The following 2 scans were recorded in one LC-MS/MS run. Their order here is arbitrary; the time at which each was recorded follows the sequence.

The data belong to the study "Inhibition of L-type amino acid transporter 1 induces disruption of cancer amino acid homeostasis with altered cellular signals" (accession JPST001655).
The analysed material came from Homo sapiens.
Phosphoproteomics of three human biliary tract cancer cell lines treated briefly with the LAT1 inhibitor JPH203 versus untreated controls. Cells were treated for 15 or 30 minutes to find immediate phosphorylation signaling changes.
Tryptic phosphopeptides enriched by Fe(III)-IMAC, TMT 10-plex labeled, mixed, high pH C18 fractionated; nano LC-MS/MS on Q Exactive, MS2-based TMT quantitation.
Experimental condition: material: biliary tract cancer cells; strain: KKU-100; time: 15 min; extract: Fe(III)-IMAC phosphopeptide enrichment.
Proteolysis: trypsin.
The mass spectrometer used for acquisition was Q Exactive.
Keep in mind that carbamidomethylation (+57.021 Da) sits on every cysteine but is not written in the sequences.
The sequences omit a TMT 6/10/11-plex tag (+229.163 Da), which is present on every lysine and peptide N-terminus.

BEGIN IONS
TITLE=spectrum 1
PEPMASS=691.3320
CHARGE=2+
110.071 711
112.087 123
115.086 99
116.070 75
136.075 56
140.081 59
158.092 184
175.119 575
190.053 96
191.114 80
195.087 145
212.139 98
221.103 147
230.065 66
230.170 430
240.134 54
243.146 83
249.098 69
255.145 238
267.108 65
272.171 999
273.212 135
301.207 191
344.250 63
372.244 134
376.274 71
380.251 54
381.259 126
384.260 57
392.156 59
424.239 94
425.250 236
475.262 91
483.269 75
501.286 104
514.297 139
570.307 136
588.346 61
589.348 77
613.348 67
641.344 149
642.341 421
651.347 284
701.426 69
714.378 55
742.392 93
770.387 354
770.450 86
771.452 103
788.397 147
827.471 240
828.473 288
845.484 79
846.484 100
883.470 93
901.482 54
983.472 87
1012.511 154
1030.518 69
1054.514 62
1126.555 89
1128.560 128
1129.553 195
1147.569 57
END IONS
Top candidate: AAES(+79.97)AEIEPR
Estimated probability: 0.99
Peak identities:
y1 175.12
y2 272.17
y4 514.30
y6 714.38
b1 301.21
b2 372.24
b3 501.29
y1-NH3 158.09
y2-NH3 255.15
y9-H3PO4 983.47
b4-H3PO4 570.31
b5-H3PO4 641.34
b6-H3PO4 770.39
b7-H3PO4 883.47
b8-H3PO4 1012.51
a1 273.21
a2 344.25
precursor-H3PO4(2+) 642.34
imm R-NH3 112.09
intact tag 230.17
Retention time: 46.7 min

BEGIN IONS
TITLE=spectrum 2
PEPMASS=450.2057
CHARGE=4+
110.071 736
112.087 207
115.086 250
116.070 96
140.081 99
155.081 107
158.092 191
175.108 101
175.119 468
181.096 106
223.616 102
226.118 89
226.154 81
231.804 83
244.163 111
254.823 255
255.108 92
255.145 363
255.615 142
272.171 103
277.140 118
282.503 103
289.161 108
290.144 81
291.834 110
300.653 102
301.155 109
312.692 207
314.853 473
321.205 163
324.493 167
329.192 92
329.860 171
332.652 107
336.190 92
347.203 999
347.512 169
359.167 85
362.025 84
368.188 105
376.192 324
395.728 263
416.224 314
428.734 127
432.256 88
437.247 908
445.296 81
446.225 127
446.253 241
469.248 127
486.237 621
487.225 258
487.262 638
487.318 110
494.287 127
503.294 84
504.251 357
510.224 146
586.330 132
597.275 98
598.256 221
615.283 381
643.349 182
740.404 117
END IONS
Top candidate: TRHS(+79.97)PT(+79.97)PQQSNR
Estimated probability: 0.99
Peak identities:
y1 175.12
y2 289.16
y3 376.19
y4 504.25
b2 487.32
b2(2+) 244.16
b3(2+) 312.69
y1-NH3 158.09
y3-NH3 359.17
y4-H2O 486.24
y4-NH3 487.23
y5-NH3 615.28
b4-H3PO4(2+) 347.20
b5-H3PO4(2+) 395.73
imm H 110.07
imm R-NH3 112.09
Retention time: 21.8 min